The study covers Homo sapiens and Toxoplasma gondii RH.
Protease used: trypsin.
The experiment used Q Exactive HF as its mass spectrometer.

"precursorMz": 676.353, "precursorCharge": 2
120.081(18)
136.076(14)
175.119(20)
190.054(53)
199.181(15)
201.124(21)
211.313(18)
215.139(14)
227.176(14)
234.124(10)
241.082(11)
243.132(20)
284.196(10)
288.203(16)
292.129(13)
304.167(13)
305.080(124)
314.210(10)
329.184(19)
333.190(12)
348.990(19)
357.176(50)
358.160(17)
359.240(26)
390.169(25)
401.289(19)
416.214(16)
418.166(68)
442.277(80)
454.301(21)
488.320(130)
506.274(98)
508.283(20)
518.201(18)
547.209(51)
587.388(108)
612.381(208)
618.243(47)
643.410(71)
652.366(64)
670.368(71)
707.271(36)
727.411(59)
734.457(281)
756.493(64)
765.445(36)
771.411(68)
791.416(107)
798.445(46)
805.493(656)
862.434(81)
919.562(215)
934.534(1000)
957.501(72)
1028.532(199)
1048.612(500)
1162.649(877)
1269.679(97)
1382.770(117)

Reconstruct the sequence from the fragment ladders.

From precursor m/z 676.353 and charge 2+, the neutral mass comes to 1350.691 Da.

Reading the y ions from the C-terminus, with water plus a proton (19.018) as the start:
y1 175.119: +156.101 = R
y2 288.203: +113.084 = L/I
y3 401.289: +113.086 = L/I
y4 488.320: +87.031 = S
y5 587.388: +99.068 = V
y6 734.457: +147.069 = F
y7 805.493: +71.036 = A
y8 934.534: +129.041 = E
y10 1162.649: +228.115 = a gap that may be D + L/I, or E + V (this step gives no order)
Interval from the last y ion to the full peptide (MH+): 189.05 = M(+15.99) with the terminal +42.01

b fragments, read from the N-terminus, starting with one proton (1.007):
b1 190.054: +189.047 = M(+15.99) with the terminal +42.01
b2 305.080: +115.026 = D
b3 418.166: +113.086 = L/I
b4 547.209: +129.043 = E
b5 618.243: +71.034 = A

matched_peptide = [Acetyl]-M[Oxidation]DLEAFVSLLR; calculated_mass = 1350.685 Da. Note that the steps do not separate L from I.

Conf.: confident, 99%
Marked peaks:
175.119 y1
288.203 y2
401.289 y3
488.320 y4
587.388 y5
734.457 y6
805.493 y7
934.534 y8
1162.649 y10
190.054 b1
305.080 b2
418.166 b3
547.209 b4
618.243 b5
241.082 b2-64
390.169 a3
199.181 internal-LL-28
201.124 internal-SL
215.139 internal-LE-28
227.176 internal-LL
243.132 internal-LE
314.210 internal-SLL
358.160 internal-DLE
120.081 imm(F)